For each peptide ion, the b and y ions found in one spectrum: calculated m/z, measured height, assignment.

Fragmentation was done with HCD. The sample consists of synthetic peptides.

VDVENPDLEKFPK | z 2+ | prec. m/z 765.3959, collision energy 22
215.103 8 b2
244.166 22 y2
314.171 14 b3
391.234 12 y3
443.214 17 b4
519.329 10 y4
544.293 9 y9^2+
557.257 21 b5
608.814 14 y10^2+
648.372 3 y5
658.348 100 y11^2+
715.862 16 y12^2+
761.456 8 y6
876.483 3 y7
973.535 55 y8
1011.463 8 b9
1087.578 31 y9
1139.558 4 b10
1216.621 16 y10
1286.626 21 b11

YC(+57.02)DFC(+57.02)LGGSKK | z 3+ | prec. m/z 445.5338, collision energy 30
147.113 33 y1
210.134 2 y4^2+
238.645 13 y5^2+
275.208 9 y2
295.187 4 y6^2+
324.101 17 b2
362.240 7 y3
375.202 6 y7^2+
419.261 17 y4
439.128 24 b3
448.737 8 y8^2+
476.283 100 y5
506.250 11 y9^2+
586.197 10 b4
589.367 28 y6
746.227 10 b5
749.397 15 y7
896.466 7 y8

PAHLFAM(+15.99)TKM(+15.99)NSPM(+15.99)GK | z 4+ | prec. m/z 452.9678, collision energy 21
147.113 7 y1
169.097 7 b2
224.615 10 y4^2+
268.131 6 y5^2+
283.658 37 b5^2+
306.156 24 b3
319.176 23 b6^2+
392.694 21 b7^2+
415.188 14 y11^3+
419.240 35 b4
443.218 13 b8^2+
448.222 100 y4
454.550 38 b12^3+
507.266 12 b9^2+
513.241 28 y9^2+
571.270 11 y15^3+
586.759 34 y10^2+
622.278 55 y11^2+
637.805 25 b11^2+
649.297 12 y6
681.321 8 b12^2+
695.812 11 y12^2+

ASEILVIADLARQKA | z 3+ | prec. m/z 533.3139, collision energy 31
159.076 26 b2
218.150 4 y2
288.119 32 b3
343.719 5 y6^2+
346.208 2 y3
401.203 13 b4
436.751 22 y8^2+
493.293 64 y9^2+
502.310 6 y4
514.287 4 b5
542.827 73 y10^2+
573.347 11 y5
599.369 100 y11^2+
613.356 2 b6
655.911 48 y12^2+
686.431 14 y6
720.433 37 y13^2+
726.440 1 b7
754.943 4 b14^2+
763.949 21 y14^2+
801.458 20 y7
872.495 43 y8
985.579 29 y9
1084.647 9 y10
1197.731 2 y11

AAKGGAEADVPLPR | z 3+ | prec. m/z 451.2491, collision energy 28
143.081 2 b2
175.119 2 y1
241.658 28 y4^2+
271.176 1 b3
272.172 12 y2
291.192 1 y5^2+
293.153 2 b7^2+
328.198 1 b4
328.672 2 b8^2+
385.256 5 y3
386.185 9 b9^2+
456.257 4 b6
482.309 100 y4
581.377 4 y5
585.299 9 b7
605.333 1 y12^2+
656.336 4 b8
696.404 4 y6
767.441 1 y7
771.363 52 b9
870.432 4 b10

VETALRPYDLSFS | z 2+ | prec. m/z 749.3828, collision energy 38
106.050 4 y1
229.118 60 b2
253.118 45 y2
330.166 13 b3
340.150 1 y3
401.203 7 b4
523.269 1 b9^2+
670.388 26 b6
767.441 1 b7
930.504 10 b8
984.479 7 y8
1045.531 100 b9
1097.563 6 y9
1158.615 12 b10
1168.600 5 y10
1245.647 20 b11
1269.647 18 y11
1398.690 2 y12

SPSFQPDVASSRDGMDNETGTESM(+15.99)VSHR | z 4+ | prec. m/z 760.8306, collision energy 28
175.119 48 y1
185.092 100 b2
200.109 3 y3^2+
272.124 39 b3
312.178 15 y2
366.677 17 y6^2+
399.210 67 y3
419.193 23 b4
481.722 14 y8^2+
498.278 34 y4
510.232 29 y9^2+
547.251 75 b5
560.756 24 y10^2+
645.314 32 y5
682.299 18 y12^2+
716.329 6 b14^2+
732.346 65 y6
739.812 11 y13^2+
759.331 15 b7
832.024 95 y23^3+
839.362 29 b16^2+
858.399 8 b8
861.388 35 y7
896.384 20 b17^2+
929.436 6 b9
960.905 16 b18^2+
962.436 32 y8
1016.468 20 b10
1019.457 65 y9
1090.464 10 b21^2+
1091.958 27 y20^2+
1120.505 34 y10
1141.492 10 y21^2+
1199.006 9 y22^2+
1247.532 44 y23^2+

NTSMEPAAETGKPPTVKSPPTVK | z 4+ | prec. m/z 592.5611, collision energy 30
147.113 7 y1
216.098 30 b2
246.181 2 y2
271.171 2 y5^2+
303.130 2 b3
378.734 2 y7^2+
479.621 2 y14^3+
522.635 3 y15^3+
541.334 7 y5
546.314 3 y16^3+
569.993 2 y17^3+
575.845 22 y11^2+
602.344 100 y18^3+
628.366 12 y6
639.893 2 y12^2+
645.358 5 y19^3+
668.403 10 y13^2+
689.038 4 y20^3+
718.049 5 y21^3+
718.927 20 y14^2+
756.461 3 y7
783.448 16 y15^2+
818.967 20 y16^2+
854.486 9 y17^2+
903.012 44 y18^2+
967.533 5 y19^2+
1150.683 12 y11